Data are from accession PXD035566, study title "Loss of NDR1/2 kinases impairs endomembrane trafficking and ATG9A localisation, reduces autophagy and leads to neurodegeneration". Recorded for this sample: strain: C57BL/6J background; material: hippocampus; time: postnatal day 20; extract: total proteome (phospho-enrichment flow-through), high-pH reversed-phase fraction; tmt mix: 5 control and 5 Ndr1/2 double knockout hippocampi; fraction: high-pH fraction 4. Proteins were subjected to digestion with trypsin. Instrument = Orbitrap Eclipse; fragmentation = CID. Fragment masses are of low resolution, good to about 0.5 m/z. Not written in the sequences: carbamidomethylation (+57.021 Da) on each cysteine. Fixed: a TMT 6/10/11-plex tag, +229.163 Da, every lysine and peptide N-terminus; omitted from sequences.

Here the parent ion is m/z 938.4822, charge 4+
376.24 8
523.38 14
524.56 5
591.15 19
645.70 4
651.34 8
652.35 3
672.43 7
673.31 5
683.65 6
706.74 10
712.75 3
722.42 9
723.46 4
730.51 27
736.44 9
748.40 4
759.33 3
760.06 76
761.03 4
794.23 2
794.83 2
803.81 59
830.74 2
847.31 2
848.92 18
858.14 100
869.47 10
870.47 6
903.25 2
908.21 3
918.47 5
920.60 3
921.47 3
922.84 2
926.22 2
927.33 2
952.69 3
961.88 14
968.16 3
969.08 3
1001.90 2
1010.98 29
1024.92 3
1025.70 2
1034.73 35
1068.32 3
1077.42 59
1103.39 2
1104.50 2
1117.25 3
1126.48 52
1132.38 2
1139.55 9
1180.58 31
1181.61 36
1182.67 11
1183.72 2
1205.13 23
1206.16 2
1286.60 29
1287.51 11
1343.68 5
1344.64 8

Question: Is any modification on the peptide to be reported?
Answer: No, none to report.

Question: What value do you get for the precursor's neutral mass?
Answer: The expression (m/z − 1.00728) × 4 evaluates to 3749.900 Da.

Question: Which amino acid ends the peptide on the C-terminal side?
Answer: Lysine, written K.

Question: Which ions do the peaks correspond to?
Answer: {"376.24": "y1", "523.38": "y2", "651.34": "y3", "722.42": "y4", "869.47": "y5", "1180.58": "y8", "1343.68": "y9", "672.43": "y9^2", "918.47": "b14^2", "968.16": "b15^2", "1139.55": "b19^2", "760.06": "b19^3", "803.81": "b20^3", "1286.60": "b21^2", "858.14": "b21^3", "524.56": "y2+i", "652.35": "y3+i", "723.46": "y4+i", "870.47": "y5+i"}

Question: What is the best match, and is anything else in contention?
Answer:
1. DLIDRHGEEVTPEDVLSAAMYPDVFAQFK | high, 99%

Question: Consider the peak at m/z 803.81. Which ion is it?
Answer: What appears at m/z 803.81 is b20^3, namely the first 20 residues (DLIDRHGEEVTPEDVLSAAM), charge 3+.